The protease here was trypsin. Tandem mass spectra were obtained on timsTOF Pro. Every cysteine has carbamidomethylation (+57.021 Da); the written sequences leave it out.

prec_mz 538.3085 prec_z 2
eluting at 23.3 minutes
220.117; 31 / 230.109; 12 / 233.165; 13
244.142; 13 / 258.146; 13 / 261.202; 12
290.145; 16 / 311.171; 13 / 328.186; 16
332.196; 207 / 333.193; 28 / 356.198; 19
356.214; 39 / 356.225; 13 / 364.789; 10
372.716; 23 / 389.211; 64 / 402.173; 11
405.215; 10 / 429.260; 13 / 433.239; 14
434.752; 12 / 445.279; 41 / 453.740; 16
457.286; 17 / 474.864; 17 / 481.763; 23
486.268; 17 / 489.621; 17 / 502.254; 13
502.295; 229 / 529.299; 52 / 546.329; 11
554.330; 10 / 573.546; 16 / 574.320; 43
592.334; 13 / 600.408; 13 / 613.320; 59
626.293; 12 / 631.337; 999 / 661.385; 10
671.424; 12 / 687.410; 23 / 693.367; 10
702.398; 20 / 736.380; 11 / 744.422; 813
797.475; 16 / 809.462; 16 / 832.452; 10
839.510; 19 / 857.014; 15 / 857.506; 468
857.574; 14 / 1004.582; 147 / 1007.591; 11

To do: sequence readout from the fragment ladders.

Precursor: m/z 538.3085; charge: 2+; neutral mass: 1074.602 Da.

The y series goes from the C-terminus, and its starting value is water plus a proton (19.018):
y2 290.145: +271.127 = a gap that fits D + R (order open)
y3 389.211: +99.066 = V
y4 502.295: +113.084 = L/I
y5 631.337: +129.042 = E
y6 744.422: +113.085 = L/I
y7 857.506: +113.084 = L/I
y8 1004.582: +147.076 = F
Whole peptide (MH+) minus the last y ion: 71.03 = A

b series, N-terminal end first, starting from the mass of a proton (1.007):
b? 332.196: +331.189 = residues not identified by this step
b? 445.279: +113.083 = L/I
b? 574.320: +129.041 = E
b? 687.410: +113.090 = L/I
Step from the last b ion to MH+ less water: 370.19 = residues not identified by this step

So far the sequence reads AFLLELV[gap 271.127], with masses in place of the unread parts. L is written for L/I.

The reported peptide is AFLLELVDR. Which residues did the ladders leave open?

271.127 = DR (calculated 271.128)
The whole peptide comes to 1074.607 Da, against 1074.602 measured.

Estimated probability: 0.99
Interpreted peaks:
mz,ion
290.145,y(2)
328.186,internal LVD
332.196,b(3)
356.214,internal LLE
372.716,y(6)^2+
389.211,y(3)
429.260,y(7)^2+
445.279,b(4)
502.295,y(4)
529.299,precursor-18^2+
546.329,a(5)
574.320,b(5)
613.320,y(5)-18
631.337,y(5)
687.410,b(6)
744.422,y(6)
857.506,y(7)
1004.582,y(8)